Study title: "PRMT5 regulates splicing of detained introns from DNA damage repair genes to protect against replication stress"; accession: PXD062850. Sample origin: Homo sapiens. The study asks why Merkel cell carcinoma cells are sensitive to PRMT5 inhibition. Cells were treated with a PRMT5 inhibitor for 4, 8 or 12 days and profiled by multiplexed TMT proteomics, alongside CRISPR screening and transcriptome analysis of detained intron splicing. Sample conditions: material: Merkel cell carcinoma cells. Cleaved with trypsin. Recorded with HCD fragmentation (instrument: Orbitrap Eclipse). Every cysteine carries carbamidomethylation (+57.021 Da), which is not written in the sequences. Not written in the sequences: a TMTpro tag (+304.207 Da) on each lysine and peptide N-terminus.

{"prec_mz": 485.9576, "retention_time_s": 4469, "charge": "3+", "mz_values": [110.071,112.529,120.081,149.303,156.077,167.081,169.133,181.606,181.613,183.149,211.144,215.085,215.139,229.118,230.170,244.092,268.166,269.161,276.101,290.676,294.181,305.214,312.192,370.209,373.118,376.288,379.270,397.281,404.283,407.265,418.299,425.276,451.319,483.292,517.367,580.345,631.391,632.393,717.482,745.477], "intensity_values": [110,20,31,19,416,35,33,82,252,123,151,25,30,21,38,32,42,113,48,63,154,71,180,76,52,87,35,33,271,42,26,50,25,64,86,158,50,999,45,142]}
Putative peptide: VLDIMPLTLH [very strong, 99%]
PTMs: only the fixed ones; Explained intensity: 79%; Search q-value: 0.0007; Source protein: ATP-dependent RNA helicase DDX24 (DDX24, Q9GZR7); Residues: 609-618; Precursor neutral mass: 1454.851 Da; Peptide ends: one end was not made by the enzyme; Residues whose order the peaks leave open: none
Peaks accounted for: 156.077 [y1], 269.161 [y2], 370.209 [y3], 483.292 [y4], 580.345 [y5], 290.676 [y5++], 404.283 [b1], 517.367 [b2], 632.393 [b3], 745.477 [b4], 376.288 [a1], 717.482 [a4], 183.149 [internal-PL-CO], 211.144 [internal-PL], 215.139 [internal-LT], 229.118 [internal-LD], 294.181 [internal-PLT-H2O], 312.192 [internal-PLT], 425.276 [internal-PLTL], 110.071 [imm. H], 305.214 [cleaved tag]